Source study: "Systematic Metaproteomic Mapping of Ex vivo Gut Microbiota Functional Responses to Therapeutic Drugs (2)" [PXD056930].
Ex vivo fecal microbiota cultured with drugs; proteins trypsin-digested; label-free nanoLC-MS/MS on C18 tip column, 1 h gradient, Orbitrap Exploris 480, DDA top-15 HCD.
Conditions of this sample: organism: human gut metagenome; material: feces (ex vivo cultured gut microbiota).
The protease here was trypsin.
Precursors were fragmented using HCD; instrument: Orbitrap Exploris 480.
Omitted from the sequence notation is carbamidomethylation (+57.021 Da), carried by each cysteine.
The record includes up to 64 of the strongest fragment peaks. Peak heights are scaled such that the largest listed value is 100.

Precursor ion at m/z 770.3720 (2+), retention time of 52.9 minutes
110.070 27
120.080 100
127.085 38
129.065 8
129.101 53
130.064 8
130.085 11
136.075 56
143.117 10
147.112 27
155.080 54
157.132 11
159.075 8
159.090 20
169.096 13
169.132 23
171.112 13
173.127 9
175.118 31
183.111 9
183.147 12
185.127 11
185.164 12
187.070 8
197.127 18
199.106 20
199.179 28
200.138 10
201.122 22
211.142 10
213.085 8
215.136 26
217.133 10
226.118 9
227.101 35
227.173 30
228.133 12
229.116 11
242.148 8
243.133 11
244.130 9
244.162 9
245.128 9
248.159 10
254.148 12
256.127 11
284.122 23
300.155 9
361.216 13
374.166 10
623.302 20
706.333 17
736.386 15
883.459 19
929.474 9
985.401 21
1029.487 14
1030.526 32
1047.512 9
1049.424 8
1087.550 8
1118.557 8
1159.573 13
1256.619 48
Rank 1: GPEPEFFIFDSVR
Chance of being right: 0.99
Not ruled out: n/a
Modifications: none
Molecular formula: C73H102N16O21
Intensity explained: 34%
Backbone bonds with an ion: 8 of 12
Observed mass: 1538.729 Da
Cleavage: one end was not made by the enzyme
Order not shown by the fragments: G1-P2, I8-D10, S11-V12
Fragment assignments:
y1: 175.118
y3: 361.216
y6: 736.386
y7: 883.459
y8: 1030.526
y9: 1159.573
y10: 1256.619
b2: 155.080
b3: 284.122
a2: 127.085
a3: 256.127
int(PEF): 374.166
Imm-F: 120.080